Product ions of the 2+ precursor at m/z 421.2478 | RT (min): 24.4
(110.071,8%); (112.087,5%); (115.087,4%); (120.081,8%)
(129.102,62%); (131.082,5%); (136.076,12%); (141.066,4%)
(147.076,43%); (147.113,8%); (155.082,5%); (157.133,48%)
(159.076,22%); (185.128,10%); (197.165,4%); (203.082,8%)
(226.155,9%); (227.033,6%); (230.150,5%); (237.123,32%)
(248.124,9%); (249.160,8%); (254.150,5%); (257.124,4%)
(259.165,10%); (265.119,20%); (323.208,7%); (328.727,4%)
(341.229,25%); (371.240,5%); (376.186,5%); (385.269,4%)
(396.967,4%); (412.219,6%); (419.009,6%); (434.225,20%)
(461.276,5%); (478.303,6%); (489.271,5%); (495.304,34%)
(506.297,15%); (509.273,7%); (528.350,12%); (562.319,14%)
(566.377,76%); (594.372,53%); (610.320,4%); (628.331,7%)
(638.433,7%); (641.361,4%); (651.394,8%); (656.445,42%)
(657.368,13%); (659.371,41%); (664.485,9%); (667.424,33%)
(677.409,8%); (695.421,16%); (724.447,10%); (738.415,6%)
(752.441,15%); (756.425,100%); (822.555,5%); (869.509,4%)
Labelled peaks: {"112.087": "imm. R-NH3", "147.076": "y2", "157.133": "a2", "185.128": "b2", "248.124": "y3", "254.150": "int. PGV", "341.229": "b3", "412.219": "int. PGVTG", "495.304": "b5", "566.377": "a6", "594.372": "b6", "657.368": "y7", "667.424": "a7", "677.409": "b7-H2O", "695.421": "b7", "724.447": "a8", "752.441": "b8"}
First choice: ALRPGVTGA, 99%
Mods: none | Calculated monoisotopic mass: 840.4818 Da | Mass error: -0.8 ppm | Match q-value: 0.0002 | Protein: LIX1-like protein (LIX1L, Q8IVB5) | Position in protein: 23-31 | Organism: Homo sapiens | Observed mass: 840.481 Da | Residues whose order the peaks leave open: A1-L2, P4-G5
Further peaks fit a co-eluting peptide: KTYIPPKGETK (3+), giving y1 147.113, b2 230.150, y4 434.225, b4 506.297, y5 562.319, y6 659.371, y7 756.425, y8 869.509

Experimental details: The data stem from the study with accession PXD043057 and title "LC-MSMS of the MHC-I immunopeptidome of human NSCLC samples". Organism: Homo sapiens. Conditions of this sample: material: lung tumor tissue; clinical group: non-small cell lung carcinoma; extract: MHC class I immunoprecipitation (W6/32), eluted peptides. The peptides under study were measured in the absence of a protease digestion step. The experiment used orbitrap as its mass spectrometer.